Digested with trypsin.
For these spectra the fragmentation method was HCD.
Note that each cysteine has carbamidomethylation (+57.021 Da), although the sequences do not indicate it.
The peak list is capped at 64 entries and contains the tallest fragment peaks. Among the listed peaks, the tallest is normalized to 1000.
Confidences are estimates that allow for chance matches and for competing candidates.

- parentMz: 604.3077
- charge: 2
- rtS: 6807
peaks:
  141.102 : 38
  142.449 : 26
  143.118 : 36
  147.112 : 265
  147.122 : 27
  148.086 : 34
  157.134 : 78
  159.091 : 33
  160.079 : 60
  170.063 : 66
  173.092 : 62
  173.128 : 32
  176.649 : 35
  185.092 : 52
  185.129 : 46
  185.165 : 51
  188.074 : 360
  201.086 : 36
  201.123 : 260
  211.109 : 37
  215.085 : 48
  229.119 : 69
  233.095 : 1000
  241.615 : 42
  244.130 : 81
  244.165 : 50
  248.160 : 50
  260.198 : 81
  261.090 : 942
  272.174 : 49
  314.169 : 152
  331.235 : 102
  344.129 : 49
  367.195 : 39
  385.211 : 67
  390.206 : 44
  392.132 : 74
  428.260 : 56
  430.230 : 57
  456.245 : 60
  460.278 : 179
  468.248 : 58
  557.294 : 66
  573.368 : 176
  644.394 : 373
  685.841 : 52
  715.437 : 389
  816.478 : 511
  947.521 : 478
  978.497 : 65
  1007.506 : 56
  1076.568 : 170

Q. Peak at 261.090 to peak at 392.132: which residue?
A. Observed difference: 131.042. Matching residue: methionine (M). Residue mass: 131.040.

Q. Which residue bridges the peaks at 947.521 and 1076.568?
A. Here the gap is 129.047, a match for glutamate (E) with its residue mass of 129.043.

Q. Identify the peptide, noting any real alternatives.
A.
  MEMTAALEALK (0.99)

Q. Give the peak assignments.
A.
147.11,y1
157.13,AL-CO internal
173.09,TA internal
185.13,AL internal
201.09,EA internal
233.10,a2
244.13,TAA internal
260.20,y2
261.09,b2
314.17,ALE internal
331.24,y3
385.21,AALE internal
392.13,b3
460.28,y4
573.37,y5
644.39,y6
715.44,y7
816.48,y8
947.52,y9
1076.57,y10

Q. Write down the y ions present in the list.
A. y1, y2, y3, y4, y5, y6, y7, y8, y9 and y10.

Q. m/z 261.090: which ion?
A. That peak, m/z 261.090, is b2: the first 2 residues (ME), charge 1+.

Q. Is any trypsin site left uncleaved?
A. Zero missed sites.

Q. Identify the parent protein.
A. Ribonuclease H (rnhA, Q6MIM3, Bdellovibrio bacteriovorus), residues 64 to 74.